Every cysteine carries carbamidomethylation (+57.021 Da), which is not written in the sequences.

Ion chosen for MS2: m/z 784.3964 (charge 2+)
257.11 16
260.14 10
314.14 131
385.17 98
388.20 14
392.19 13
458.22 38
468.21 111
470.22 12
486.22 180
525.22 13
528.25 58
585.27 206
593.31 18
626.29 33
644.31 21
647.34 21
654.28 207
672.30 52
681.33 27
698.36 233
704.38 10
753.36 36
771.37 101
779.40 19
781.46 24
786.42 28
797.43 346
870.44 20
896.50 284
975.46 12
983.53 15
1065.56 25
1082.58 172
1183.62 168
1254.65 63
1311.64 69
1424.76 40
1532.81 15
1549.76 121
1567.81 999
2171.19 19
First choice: (fo)-DLGATWVVLGHSER
Estimated confidence: 90%
Alternatives: none in contention
Mods: formylation on the N-terminus
Monoisotopic mass: 1566.7791 Da
Error: -0.5 ppm
Bonds covered: 10 of 13
Precursor neutral mass: 1566.778 Da
Interpreted peaks: 528.25 (y4); 585.27 (y5 +G); 698.36 (y6 +L); 797.43 (y7 +V); 896.50 (y8 +V); 1082.58 (y9 +W); 1183.62 (y10 +T); 1254.65 (y11 +A); 1424.76 (y13 +LG); 257.11 (b2 +(fo)-DL); 314.14 (b3 +G); 385.17 (b4 +A); 486.22 (b5 +T); 672.30 (b6 +W); 771.37 (b7 +V); 870.44 (b8 +V); 983.53 (b9 +L); 681.33 (y6-NH3); 1065.56 (y9-NH3); 647.34 (y12-H2O(2+)); 704.38 (y13-NH3(2+)); 468.21 (b5-H2O); 654.28 (b6-H2O); 753.36 (b7-H2O); 458.22 (a5)

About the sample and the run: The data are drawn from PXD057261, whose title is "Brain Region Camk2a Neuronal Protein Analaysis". Sample: Mus musculus. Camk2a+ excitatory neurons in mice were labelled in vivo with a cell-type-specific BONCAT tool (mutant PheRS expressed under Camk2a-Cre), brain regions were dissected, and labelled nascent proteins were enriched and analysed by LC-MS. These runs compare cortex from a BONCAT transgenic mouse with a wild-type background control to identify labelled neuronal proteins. Conditions of this sample: extract: BONCAT-labelled protein enrichment (DBCO beads). The proteins underwent trypsin digestion. The mass spectrometer was timsTOF Pro.